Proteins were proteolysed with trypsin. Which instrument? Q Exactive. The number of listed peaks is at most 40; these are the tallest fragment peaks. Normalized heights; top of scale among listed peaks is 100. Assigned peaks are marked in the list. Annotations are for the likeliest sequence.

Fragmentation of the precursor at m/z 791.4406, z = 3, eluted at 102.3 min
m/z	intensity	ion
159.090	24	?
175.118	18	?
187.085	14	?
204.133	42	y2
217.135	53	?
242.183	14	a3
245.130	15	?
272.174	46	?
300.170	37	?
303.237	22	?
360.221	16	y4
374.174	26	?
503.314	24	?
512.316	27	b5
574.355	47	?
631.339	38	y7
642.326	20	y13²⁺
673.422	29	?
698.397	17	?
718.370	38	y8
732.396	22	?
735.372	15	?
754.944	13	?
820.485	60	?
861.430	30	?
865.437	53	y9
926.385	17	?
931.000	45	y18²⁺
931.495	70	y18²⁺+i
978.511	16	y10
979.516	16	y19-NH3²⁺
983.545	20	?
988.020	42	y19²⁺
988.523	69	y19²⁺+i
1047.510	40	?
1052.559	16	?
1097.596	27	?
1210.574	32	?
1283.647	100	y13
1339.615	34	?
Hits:
1. VGLKNPNRPIASFIFSGP(ox)TGVGK (prob. 0.40)
2. something else (prob. 0.60)
Observed mass: 2371.300 Da